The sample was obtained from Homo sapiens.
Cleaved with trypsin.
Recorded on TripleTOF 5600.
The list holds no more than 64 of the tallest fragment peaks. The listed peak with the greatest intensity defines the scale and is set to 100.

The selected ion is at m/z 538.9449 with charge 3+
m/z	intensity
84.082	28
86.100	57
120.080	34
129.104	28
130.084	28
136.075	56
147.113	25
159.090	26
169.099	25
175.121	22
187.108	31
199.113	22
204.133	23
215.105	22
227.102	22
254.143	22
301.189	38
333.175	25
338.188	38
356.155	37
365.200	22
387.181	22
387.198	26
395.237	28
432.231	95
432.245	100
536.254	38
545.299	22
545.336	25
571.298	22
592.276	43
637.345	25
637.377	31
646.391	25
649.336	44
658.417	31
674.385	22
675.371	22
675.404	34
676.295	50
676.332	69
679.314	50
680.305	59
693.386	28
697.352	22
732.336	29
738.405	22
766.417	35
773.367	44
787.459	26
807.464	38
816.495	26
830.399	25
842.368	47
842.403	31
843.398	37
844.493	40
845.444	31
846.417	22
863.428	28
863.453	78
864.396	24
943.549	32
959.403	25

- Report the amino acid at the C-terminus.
  Lysine, symbol K.

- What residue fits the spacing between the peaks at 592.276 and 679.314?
  The match is serine (S): gap 87.038, residue mass 87.032.

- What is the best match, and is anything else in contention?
  1. KIEFGVVYSC(+57.02)VEGK (confidence 99%)

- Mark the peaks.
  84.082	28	imm. K-NH3
86.100	57	none
120.080	34	imm. F
129.104	28	none
130.084	28	y1-NH3
136.075	56	imm. Y
147.113	25	y1
159.090	26	none
169.099	25	none
175.121	22	none
187.108	31	y2-NH3
199.113	22	none
204.133	23	y2
215.105	22	none
227.102	22	none
254.143	22	none
301.189	38	none
333.175	25	y3
338.188	38	none
356.155	37	none
365.200	22	none
387.181	22	none
387.198	26	none
395.237	28	none
432.231	95	none
432.245	100	y4
536.254	38	none
545.299	22	none
545.336	25	none
571.298	22	none
592.276	43	y5
637.345	25	none
637.377	31	none
646.391	25	a6
649.336	44	none
658.417	31	none
674.385	22	b6
675.371	22	none
675.404	34	none
676.295	50	none
676.332	69	none
679.314	50	y6
680.305	59	none
693.386	28	none
697.352	22	b12-H2O^2+
732.336	29	none
738.405	22	none
766.417	35	none
773.367	44	none
787.459	26	none
807.464	38	none
816.495	26	none
830.399	25	none
842.368	47	y7
842.403	31	none
843.398	37	none
844.493	40	none
845.444	31	none
846.417	22	none
863.428	28	none
863.453	78	none
864.396	24	none
943.549	32	none
959.403	25	none

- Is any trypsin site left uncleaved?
  1 left uncut: after K1.